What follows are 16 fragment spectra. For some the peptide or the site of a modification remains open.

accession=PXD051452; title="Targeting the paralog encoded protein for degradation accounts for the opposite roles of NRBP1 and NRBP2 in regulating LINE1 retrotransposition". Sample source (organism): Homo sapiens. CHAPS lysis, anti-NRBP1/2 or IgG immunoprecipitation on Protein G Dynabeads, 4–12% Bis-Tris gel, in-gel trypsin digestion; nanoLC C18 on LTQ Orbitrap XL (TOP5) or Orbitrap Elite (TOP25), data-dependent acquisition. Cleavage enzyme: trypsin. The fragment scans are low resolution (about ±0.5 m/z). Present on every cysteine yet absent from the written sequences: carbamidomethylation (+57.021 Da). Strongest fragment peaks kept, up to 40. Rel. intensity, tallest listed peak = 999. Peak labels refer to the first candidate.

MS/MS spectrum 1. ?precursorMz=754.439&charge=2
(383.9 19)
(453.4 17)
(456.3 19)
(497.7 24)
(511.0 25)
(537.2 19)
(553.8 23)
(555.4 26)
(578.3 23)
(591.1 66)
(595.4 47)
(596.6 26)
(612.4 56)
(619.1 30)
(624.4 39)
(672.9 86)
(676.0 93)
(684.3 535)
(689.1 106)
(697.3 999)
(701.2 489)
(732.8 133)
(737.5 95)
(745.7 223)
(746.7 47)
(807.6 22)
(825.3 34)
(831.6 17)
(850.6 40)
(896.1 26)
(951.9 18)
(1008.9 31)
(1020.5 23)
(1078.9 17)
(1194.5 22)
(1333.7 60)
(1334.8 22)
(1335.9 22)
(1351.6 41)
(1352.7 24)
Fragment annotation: no ion series assigned
Peptide matches: unknown
Observed mass: 1506.863 Da

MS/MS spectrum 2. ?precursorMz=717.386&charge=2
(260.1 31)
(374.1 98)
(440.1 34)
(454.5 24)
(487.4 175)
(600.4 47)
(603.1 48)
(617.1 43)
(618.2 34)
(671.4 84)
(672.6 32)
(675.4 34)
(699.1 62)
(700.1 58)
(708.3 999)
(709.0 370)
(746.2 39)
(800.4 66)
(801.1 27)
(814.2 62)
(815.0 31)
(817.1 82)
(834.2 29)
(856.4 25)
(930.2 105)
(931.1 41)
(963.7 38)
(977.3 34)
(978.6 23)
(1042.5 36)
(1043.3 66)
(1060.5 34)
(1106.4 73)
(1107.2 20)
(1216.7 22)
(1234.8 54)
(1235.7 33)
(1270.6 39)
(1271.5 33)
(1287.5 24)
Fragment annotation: 260.1 -> y2 +IK | 374.1 -> y3 +N | 487.4 -> y4 +L | 600.4 -> y5 +L | 671.4 -> y6 +A | 977.3 -> y8 +YE[Methyl] | 1234.8 -> y10 +QE | 834.2 -> b7 | 1060.5 -> b9 +LL | 1216.7 -> y10-H2O | 440.1 -> b4-NH3 | 603.1 -> b5-NH3 | 746.2 -> b6-NH3 | 817.1 -> b7-NH3 | 930.2 -> b8-NH3 | 1042.5 -> b9-H2O | 1043.3 -> b9-NH3 | 1270.6 -> b11-NH3 | 708.3 -> p-H2O 2+ | 672.6 -> y6 13C | 931.1 -> b8-NH3 13C | 1235.7 -> y10 13C | 1271.5 -> b11-NH3 13C
Peptide matches:
#1 QAQEYE[Methyl]ALLNIK [low]
#2 QAQE[Methyl]YEALLNIK [low]
The fragments leave the site open.
Observed mass: 1432.757 Da

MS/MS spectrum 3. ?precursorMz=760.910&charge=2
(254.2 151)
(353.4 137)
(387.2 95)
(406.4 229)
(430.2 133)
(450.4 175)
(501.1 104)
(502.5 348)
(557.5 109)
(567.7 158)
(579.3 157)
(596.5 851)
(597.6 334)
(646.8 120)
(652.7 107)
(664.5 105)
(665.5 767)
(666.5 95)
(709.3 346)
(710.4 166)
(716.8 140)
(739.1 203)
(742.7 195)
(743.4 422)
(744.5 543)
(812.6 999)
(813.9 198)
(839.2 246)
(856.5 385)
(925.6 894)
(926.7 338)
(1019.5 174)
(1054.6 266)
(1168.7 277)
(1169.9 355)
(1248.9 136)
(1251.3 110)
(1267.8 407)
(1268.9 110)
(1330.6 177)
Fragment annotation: 387.2 -> y3 +LVR | 502.5 -> y4 +D | 665.5 -> y5 +Y | 812.6 -> y6 +F | 925.6 -> y7 +I | 1054.6 -> y8 +E | 1168.7 -> y9 +N | 1267.8 -> y10 +V | 254.2 -> b2 +[Delta:H(2)C(2)]-IN | 353.4 -> b3 +V | 596.5 -> b5 +NE | 709.3 -> b6 +I | 856.5 -> b7 +F | 1019.5 -> b8 +Y | 450.4 -> b4-NH3 | 579.3 -> b5-NH3 | 597.6 -> b5 13C | 666.5 -> y5 13C | 710.4 -> b6 13C | 926.7 -> y7 13C | 1268.9 -> y10 13C
Peptide matches:
#1 [Delta:H(2)C(2)]-INVNEIFYDLVR [low]
Observed mass: 1519.805 Da

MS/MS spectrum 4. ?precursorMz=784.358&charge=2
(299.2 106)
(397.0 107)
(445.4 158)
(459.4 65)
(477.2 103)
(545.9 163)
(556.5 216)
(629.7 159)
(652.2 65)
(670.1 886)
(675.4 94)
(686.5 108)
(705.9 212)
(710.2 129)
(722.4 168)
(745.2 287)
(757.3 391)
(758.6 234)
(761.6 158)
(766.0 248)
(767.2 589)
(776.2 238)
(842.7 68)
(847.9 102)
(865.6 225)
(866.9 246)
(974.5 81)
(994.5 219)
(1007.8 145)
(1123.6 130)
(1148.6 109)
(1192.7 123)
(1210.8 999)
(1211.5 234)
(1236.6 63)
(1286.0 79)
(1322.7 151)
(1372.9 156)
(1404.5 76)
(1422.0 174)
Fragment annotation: 722.4 -> y7 | 865.6 -> y8 +E[Methyl] | 994.5 -> y9 +E | 1123.6 -> y10 +E | 1210.8 -> y11 +S | 670.1 -> y12 2+ +K | 445.4 -> b4 | 974.5 -> b8 | 1148.6 -> b10 +SS | 1322.7 -> b12 +SS | 1192.7 -> y11-H2O | 556.5 -> b5-H2O | 686.5 -> b6-NH3 | 675.4 -> a6
Peptide matches:
#1 NDKSEEE[Methyl]QSSSSVK [high]
Share of listed intensity explained: 44%; Backbone bonds with an ion: 9 of 13; Observed mass: 1566.701 Da; Order not fixed by the main ion series: N1-D2, V13-K14

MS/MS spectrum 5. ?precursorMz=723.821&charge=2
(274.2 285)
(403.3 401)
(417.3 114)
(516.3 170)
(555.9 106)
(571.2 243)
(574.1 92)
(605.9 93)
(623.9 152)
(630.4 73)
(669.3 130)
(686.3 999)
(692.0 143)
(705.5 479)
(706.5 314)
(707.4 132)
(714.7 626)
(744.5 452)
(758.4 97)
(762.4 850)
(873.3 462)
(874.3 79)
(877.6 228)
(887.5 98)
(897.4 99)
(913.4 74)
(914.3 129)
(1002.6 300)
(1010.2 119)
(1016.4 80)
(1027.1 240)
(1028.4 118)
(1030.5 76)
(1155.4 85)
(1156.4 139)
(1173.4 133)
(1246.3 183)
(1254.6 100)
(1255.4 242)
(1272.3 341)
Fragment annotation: 274.2 -> y2 +VR | 403.3 -> y3 +E | 516.3 -> y4 +L | 630.4 -> y5 +N | 744.5 -> y6 +N | 873.3 -> y7 +E | 1002.6 -> y8 +E | 1246.3 -> y10 +DE | 623.9 -> y10 2+ | 574.1 -> b5 | 1173.4 -> b10 | 1272.3 -> b11 +V | 913.4 -> b8-H2O | 914.3 -> b8-NH3 | 1155.4 -> b10-H2O | 1156.4 -> b10-NH3 | 1254.6 -> b11-H2O | 1255.4 -> b11-NH3 | 417.3 -> a4 | 1016.4 -> a9 | 714.7 -> p-H2O 2+ | 874.3 -> y7 13C
Peptide matches:
#1 GE[Methyl]DEEENNLEVR [high]
Share of listed intensity explained: 51%; Backbone bonds with an ion: 9 of 11; Observed mass: 1445.627 Da; Order not fixed by the main ion series: G1-E2, D3-E4

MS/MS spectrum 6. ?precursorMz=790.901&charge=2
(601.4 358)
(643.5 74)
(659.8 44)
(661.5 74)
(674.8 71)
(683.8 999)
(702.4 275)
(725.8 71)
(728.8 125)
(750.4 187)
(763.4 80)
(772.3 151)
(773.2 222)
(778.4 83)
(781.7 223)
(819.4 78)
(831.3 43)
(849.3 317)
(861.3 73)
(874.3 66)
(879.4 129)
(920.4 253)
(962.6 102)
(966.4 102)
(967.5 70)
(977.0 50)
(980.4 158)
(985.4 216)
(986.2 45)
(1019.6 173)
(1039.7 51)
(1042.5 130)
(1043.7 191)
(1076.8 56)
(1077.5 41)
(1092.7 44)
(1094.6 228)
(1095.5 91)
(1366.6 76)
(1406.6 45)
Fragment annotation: 601.4 -> y5 | 702.4 -> y6 +T | 849.3 -> y7 +F | 920.4 -> y8 +A | 1019.6 -> y9 +V | 1366.6 -> y12 +PSY | 683.8 -> y12 2+ | 661.5 -> b6 | 879.4 -> b8 +AF | 980.4 -> b9 +T | 1077.5 -> b10 +P | 1406.6 -> b13 +EGE[Methyl] | 831.3 -> y7-H2O | 674.8 -> y12-H2O 2+ | 643.5 -> b6-H2O | 861.3 -> b8-H2O | 962.6 -> b9-H2O | 781.7 -> p-H2O 2+
Peptide matches:
#1 ITPSYVAFTPEGE[Methyl]R [low]
#2 ITPSYVAFTPE[Methyl]GER [low]
The fragments leave the site open.
Observed mass: 1579.787 Da

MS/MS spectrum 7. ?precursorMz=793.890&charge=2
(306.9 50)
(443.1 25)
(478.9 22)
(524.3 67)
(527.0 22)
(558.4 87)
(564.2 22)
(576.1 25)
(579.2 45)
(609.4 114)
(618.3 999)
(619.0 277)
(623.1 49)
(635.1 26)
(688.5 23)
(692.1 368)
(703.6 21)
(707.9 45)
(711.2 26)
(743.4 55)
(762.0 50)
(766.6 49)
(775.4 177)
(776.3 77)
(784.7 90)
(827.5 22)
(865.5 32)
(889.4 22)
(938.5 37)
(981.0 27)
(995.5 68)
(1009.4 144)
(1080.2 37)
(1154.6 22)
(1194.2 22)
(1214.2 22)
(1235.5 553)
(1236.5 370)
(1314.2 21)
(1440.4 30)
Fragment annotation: 524.3 -> y4 | 865.5 -> y7 +VEL | 1009.4 -> y9 +GS | 1235.5 -> y11 +PE | 618.3 -> y11 2+ | 692.1 -> y12 2+ +F | 635.1 -> b6 | 609.4 -> y11-H2O 2+ | 784.7 -> p-H2O 2+ | 1236.5 -> y11 13C
Peptide matches:
#1 FGFPEGSVELYAE[Methyl]K [low]
#2 FGFPEGSVE[Methyl]LYAEK [very low]
The fragments leave the site open.
Observed mass: 1585.765 Da

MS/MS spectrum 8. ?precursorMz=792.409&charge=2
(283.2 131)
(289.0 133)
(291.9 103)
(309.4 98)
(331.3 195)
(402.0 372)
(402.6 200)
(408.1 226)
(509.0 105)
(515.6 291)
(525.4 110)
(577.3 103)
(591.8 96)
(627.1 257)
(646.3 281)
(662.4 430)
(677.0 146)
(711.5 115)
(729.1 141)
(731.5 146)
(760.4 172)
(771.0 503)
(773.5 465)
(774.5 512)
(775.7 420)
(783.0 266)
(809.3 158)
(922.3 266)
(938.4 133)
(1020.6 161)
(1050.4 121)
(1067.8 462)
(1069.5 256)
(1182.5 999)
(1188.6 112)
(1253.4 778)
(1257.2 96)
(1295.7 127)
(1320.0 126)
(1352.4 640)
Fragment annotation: 331.3 -> y3 +VGR | 662.4 -> y6 +FLA | 938.4 -> y8 +YI | 1067.8 -> y9 +E | 591.8 -> y10 2+ +D | 1295.7 -> y11 +L | 289.0 -> b2 +[Delta:H(2)C(2)]-DF | 646.3 -> b5 +LDE | 809.3 -> b6 +Y | 922.3 -> b7 +I | 1069.5 -> b8 +F | 1253.4 -> b10 +LA | 1352.4 -> b11 +V | 1050.4 -> y9-NH3 | 525.4 -> y9-H2O 2+ | 402.0 -> b3 or y4 | 1182.5 -> y10 or b9
Peptide matches:
#1 [Delta:H(2)C(2)]-DFLDEYIFLAVGR [high]
Share of listed intensity explained: 53%; Backbone bonds with an ion: 9 of 12; Observed mass: 1582.803 Da; Order not fixed by the main ion series: D1-F2, L9-A10, G12-R13

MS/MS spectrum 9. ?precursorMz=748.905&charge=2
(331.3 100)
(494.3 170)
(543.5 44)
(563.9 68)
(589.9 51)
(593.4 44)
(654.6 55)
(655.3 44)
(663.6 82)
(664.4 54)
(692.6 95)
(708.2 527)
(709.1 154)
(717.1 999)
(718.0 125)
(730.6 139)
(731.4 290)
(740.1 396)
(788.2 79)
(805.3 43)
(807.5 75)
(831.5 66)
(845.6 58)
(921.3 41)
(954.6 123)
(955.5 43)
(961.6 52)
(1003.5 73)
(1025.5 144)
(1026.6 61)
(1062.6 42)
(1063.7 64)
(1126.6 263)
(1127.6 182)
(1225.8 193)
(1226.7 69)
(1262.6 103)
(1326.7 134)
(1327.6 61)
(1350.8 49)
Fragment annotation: 331.3 -> y3 +ALK | 494.3 -> y4 +Y | 593.4 -> y5 +V | 692.6 -> y6 +V | 807.5 -> y7 +D | 954.6 -> y8 +M[Oxidation] | 1025.5 -> y9 +A | 1126.6 -> y10 +T | 563.9 -> y10 2+ | 1225.8 -> y11 +V | 1326.7 -> y12 +T | 543.5 -> b5 | 805.3 -> b7 +M[Oxidation]D | 1003.5 -> b9 +VV | 1350.8 -> b12 +YAL | 740.1 -> p-H2O 2+ | 955.5 -> y8 13C | 1026.6 -> y9 13C | 1127.6 -> y10 13C | 1226.7 -> y11 13C | 1327.6 -> y12 13C
Peptide matches:
#1 [Acetyl]-KTVTAM[Oxidation]DVVYALK [high]
Share of listed intensity explained: 45%; Backbone bonds with an ion: 11 of 12; Observed mass: 1495.795 Da; Order not fixed by the main ion series: A11-L12

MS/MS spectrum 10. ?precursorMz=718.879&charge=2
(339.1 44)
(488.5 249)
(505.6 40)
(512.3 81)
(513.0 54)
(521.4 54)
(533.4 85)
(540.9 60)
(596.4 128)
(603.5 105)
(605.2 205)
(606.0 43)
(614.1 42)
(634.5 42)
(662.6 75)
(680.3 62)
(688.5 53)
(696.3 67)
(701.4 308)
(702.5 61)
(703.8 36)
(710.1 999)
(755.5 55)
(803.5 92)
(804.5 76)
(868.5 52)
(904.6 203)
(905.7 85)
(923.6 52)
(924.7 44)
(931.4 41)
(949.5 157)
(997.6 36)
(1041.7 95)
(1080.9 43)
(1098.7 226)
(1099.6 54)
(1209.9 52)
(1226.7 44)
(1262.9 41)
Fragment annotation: 488.5 -> y4 | 603.5 -> y5 +D | 803.5 -> y7 +TV | 904.6 -> y8 +T | 1041.7 -> y9 +H | 521.4 -> y9 2+ | 1098.7 -> y10 +G | 1226.7 -> y11 +Q | 614.1 -> y11 2+ | 533.4 -> b5 | 634.5 -> b6 +T | 949.5 -> b9 +TVD | 596.4 -> b11 2+ +EL | 1262.9 -> b12 +A | 512.3 -> y9-H2O 2+ | 540.9 -> y10-H2O 2+ | 605.2 -> y11-H2O 2+ | 505.6 -> a5 | 710.1 -> p-H2O 2+ | 905.7 -> y8 13C | 1099.6 -> y10 13C
Peptide matches:
#1 [Delta:H(2)C(2)]-LAQGHTTVDELAR [moderate]
Observed mass: 1435.743 Da

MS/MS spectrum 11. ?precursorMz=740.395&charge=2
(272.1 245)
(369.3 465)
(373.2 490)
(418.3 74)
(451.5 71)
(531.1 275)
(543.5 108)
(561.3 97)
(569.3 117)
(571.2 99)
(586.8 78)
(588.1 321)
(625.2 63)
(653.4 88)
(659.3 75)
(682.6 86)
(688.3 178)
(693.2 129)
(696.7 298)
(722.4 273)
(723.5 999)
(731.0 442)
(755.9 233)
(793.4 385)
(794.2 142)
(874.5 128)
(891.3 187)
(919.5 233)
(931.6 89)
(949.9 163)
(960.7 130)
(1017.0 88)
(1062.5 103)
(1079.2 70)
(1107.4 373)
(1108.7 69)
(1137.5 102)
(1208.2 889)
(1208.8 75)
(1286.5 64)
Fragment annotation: 272.1 -> y2 +PR | 373.2 -> y3 +T | 543.5 -> y5 +GL | 793.4 -> y7 +SY | 1062.5 -> y10 +LGV | 418.3 -> b3 +[Delta:H(2)C(2)]-LDY | 531.1 -> b4 +L | 588.1 -> b5 +G | 1107.4 -> b10 | 688.3 -> y6-H2O | 874.5 -> y8-H2O | 931.6 -> y9-H2O | 919.5 -> b8-H2O | 659.3 -> a6 | 731.0 -> p-H2O 2+ | 794.2 -> y7 13C
Peptide matches:
#1 [Delta:H(2)C(2)]-LDYLGVSYGLTPR [high]
Share of listed intensity explained: 43%; Backbone bonds with an ion: 7 of 12; Observed mass: 1478.775 Da; Order not fixed by the main ion series: L1-Y3, S7-Y8, G9-L10, P12-R13

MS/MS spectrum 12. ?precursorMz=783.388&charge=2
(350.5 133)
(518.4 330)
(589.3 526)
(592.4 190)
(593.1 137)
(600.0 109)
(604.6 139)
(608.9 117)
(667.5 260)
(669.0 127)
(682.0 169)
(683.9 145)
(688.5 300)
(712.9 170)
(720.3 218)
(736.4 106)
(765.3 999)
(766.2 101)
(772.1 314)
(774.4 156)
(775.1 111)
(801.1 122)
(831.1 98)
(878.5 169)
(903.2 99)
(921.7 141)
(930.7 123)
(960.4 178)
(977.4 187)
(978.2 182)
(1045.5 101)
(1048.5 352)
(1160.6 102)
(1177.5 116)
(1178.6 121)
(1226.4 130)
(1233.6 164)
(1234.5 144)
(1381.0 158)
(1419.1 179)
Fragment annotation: 518.4 -> y4 | 589.3 -> y5 +A | 688.5 -> y6 +V | 1045.5 -> y9 +DEL | 1233.6 -> y11 +ST | 765.3 -> b7 | 878.5 -> b8 +L | 977.4 -> b9 +V | 1048.5 -> b10 +A | 1177.5 -> b11 +E | 682.0 -> y12-H2O 2+ | 960.4 -> b9-NH3 | 774.4 -> p-H2O 2+ | 766.2 -> b7 13C | 1234.5 -> y11 13C
Peptide matches:
#1 GQFSTDELVAEVE[Methyl]K [high]
Share of listed intensity explained: 52%; Backbone bonds with an ion: 7 of 13; Observed mass: 1564.761 Da; Order not fixed by the main ion series: G1-F3, S4-T5, D6-E7, V12-K14

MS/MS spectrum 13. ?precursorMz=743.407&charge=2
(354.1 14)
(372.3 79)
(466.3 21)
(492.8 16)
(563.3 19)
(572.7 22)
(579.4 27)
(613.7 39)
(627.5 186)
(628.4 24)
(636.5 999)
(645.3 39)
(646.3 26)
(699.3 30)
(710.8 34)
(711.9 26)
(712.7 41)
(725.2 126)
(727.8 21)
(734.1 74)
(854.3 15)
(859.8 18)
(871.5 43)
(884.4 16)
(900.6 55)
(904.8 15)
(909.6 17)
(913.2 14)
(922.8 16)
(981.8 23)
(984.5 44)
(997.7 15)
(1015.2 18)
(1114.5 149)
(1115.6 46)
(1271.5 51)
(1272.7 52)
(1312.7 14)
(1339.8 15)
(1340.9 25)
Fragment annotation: 372.3 -> y3 +PQK | 627.5 -> y5 +RV | 871.5 -> y7 +ED | 984.5 -> y8 +L | 1271.5 -> y10 +PW[Trp->Kynurenin] | 636.5 -> y10 2+ | 1114.5 -> b9 | 725.2 -> y6-NH3 | 628.4 -> y5 13C | 1115.6 -> b9 13C
Peptide matches:
#1 TIPW[Trp->Kynurenin]LEDRVPQK [high]
Share of listed intensity explained: 69%; Backbone bonds with an ion: 5 of 11; Observed mass: 1484.799 Da; Order not fixed by the main ion series: T1-I2, P3-W4, E6-D7, R8-V9, P10-K12

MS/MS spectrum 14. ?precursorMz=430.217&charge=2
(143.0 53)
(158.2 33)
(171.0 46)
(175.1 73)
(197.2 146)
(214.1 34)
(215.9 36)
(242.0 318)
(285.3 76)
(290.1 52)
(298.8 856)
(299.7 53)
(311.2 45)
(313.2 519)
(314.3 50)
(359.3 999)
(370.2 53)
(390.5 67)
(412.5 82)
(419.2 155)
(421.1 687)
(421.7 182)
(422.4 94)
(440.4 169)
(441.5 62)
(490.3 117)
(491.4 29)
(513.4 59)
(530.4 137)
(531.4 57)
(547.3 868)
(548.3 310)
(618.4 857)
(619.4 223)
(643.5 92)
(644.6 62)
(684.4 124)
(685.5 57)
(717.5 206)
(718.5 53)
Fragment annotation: 175.1 -> y1 +R | 490.3 -> y4 +E[Methyl]DG | 547.3 -> y5 +G | 618.4 -> y6 +A | 717.5 -> y7 +V | 359.3 -> y7 2+ | 143.0 -> b2 +AA | 242.0 -> b3 +V | 313.2 -> b4 +A | 370.2 -> b5 +G | 513.4 -> b6 +E[Methyl] | 158.2 -> y1-NH3 | 285.3 -> a4 | 421.1 -> p-H2O 2+ | 491.4 -> y4 13C | 548.3 -> y5 13C | 619.4 -> y6 13C | 718.5 -> y7 13C
Peptide matches:
#1 AAVAGE[Methyl]DGR [moderate]
Observed mass: 858.419 Da

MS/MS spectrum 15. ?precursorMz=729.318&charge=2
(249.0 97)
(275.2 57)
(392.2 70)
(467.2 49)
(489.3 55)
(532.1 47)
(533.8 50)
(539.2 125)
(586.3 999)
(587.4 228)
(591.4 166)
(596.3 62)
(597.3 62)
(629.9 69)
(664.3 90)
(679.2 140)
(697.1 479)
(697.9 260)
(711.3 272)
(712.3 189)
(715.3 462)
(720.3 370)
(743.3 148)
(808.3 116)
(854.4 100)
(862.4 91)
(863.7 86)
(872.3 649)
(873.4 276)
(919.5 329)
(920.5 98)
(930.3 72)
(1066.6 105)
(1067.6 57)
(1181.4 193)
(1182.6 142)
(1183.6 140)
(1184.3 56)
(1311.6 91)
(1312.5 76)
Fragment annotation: 275.2 -> y2 +QK | 489.3 -> y4 +DV | 586.3 -> y5 +P | 715.3 -> y6 +E | 862.4 -> y7 +F | 919.5 -> y8 +G | 1066.6 -> y9 +M[Oxidation] | 533.8 -> y9 2+ | 1181.4 -> y10 +D | 591.4 -> y10 2+ | 392.2 -> b3 +M[Dioxidation]ID | 539.2 -> b4 +M[Oxidation] | 596.3 -> b5 +G | 743.3 -> b6 +F | 872.3 -> b7 +E | 1311.6 -> b11 | 854.4 -> b7-H2O | 249.0 -> a2 | 720.3 -> p-H2O 2+ | 587.4 -> y5 13C | 873.4 -> b7 13C | 920.5 -> y8 13C | 1067.6 -> y9 13C | 1182.6 -> y10 13C | 1312.5 -> b11 13C
Peptide matches:
#1 M[Dioxidation]IDM[Oxidation]GFEPDVQK [high]
Share of listed intensity explained: 71%; Backbone bonds with an ion: 9 of 11; Observed mass: 1456.621 Da; Order not fixed by the main ion series: M1-I2, D9-V10

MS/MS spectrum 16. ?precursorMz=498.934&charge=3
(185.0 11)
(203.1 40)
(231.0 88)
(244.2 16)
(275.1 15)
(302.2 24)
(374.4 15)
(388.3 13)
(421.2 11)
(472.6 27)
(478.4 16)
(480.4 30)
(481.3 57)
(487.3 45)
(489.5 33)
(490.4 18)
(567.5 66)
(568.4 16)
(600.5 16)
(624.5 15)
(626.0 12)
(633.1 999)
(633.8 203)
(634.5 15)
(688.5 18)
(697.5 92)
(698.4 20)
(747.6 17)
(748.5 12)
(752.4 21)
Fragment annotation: 567.5 -> y9 2+ | 633.1 -> y10 2+ +M | 697.5 -> y11 2+ +E | 231.0 -> b2 +TE | 203.1 -> a2
Peptide matches:
#1 TEME[Methyl]NEFVLIKK [low]
#2 TEMENE[Methyl]FVLIKK [low]
The fragments leave the site open.
Observed mass: 1493.780 Da